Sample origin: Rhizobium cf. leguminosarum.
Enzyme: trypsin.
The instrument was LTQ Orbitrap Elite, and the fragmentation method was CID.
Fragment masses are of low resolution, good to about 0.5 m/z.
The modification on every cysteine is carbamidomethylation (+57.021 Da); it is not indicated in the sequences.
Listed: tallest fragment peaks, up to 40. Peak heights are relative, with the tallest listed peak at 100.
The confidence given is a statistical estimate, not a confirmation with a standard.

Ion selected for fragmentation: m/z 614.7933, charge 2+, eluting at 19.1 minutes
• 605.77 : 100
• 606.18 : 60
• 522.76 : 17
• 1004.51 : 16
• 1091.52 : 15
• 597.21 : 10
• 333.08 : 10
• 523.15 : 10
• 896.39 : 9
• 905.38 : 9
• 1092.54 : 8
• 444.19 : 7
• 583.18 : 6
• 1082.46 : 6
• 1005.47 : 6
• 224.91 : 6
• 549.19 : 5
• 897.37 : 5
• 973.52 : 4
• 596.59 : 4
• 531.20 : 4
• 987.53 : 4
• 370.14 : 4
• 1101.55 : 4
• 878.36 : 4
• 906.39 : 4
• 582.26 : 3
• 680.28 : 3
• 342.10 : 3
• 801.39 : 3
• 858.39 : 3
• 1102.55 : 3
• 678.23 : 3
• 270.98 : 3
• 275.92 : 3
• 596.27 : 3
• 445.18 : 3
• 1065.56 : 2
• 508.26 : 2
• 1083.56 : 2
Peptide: HSVNLETDGEK (confident)
PTMs: none; Monoisotopic mass: 1227.5731 Da; Precursor error: -0.9 ppm; Cleavages seen: 7 of 10
Ion assignments:
ion	m/z
y3	333.08
y5	549.19
y6	678.23
y8	905.38
y9	1004.51
y10	1091.52
b6	680.28
b8	896.39
b10	1082.46
y5-H2O	531.20
y8-H2O++	444.19
y9-NH3	987.53
b8-H2O	878.36
b10-NH3	1065.56
precursor-H2O++	605.77
b8 iso1	897.37
y8 iso1	906.39
y9 iso1	1005.47
b10 iso1	1083.56
y10 iso1	1092.54